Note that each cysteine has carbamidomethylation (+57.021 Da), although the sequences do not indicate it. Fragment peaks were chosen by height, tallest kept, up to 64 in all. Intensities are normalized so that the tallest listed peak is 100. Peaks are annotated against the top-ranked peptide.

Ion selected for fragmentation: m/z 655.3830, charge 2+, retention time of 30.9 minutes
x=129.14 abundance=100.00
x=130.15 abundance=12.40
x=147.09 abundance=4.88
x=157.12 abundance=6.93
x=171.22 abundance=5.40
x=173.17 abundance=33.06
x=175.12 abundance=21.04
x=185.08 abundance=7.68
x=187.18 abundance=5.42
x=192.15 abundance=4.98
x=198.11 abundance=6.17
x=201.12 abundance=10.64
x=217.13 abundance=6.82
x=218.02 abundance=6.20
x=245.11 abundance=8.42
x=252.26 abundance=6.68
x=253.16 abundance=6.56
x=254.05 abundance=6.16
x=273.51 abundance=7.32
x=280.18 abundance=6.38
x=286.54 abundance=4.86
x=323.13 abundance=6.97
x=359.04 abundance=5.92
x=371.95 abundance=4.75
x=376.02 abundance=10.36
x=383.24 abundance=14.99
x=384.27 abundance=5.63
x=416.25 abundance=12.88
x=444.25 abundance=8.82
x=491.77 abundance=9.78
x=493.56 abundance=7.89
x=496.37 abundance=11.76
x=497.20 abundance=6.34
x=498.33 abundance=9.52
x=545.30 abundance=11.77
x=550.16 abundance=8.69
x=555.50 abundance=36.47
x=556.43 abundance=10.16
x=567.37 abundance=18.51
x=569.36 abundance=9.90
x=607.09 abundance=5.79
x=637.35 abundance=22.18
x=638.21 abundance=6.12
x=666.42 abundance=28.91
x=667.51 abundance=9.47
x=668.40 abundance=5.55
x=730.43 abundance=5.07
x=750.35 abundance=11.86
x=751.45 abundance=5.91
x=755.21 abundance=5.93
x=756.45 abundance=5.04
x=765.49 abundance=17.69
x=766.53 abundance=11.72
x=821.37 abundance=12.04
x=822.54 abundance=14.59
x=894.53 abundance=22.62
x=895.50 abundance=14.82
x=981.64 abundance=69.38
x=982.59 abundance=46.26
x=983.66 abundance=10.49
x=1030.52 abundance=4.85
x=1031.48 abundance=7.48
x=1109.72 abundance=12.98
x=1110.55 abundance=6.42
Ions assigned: [(157.12, "y1-H2O"), (173.17, "a2"), (175.12, "y1"), (201.12, "b2"), (383.24, "y7²⁺"), (416.25, "b4"), (491.77, "y9²⁺"), (496.37, "y4"), (545.30, "b5"), (555.50, "y10²⁺"), (567.37, "y5"), (666.42, "y6"), (667.51, "y6 isotope"), (765.49, "y7"), (894.53, "y8"), (895.50, "y8 isotope"), (981.64, "y9"), (982.59, "y9 isotope"), (1109.72, "y10"), (1110.55, "y10 isotope")]
Putative peptide: SLKSEVVAHALR
Probability: 99%
Alternatives: n/a
Modified residues: none
Formula: C57H100N18O17
Error: +0.0 ppm
Bond coverage: 8 of 11
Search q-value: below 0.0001
Protein: Tyrosine-protein kinase PtkA (MSMEG_4308, A0R097)
Protein positions: 154-165
Protein's organism: Mycolicibacterium smegmatis
Measured neutral mass: 1308.751 Da
Order taken from the database: S1-L2, H9-L11

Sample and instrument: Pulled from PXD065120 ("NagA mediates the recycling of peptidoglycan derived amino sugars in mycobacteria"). Species sampled: Mycolicibacterium smegmatis. Sample conditions: material: whole cells; medium: Middlebrook 7H9; time: mid-exponential phase (OD600 0.8); genotype: nagA deletion mutant. Digestion: trypsin. The mass spectrometer was Orbitrap Fusion. Fragment m/z values are accurate only to about 0.5.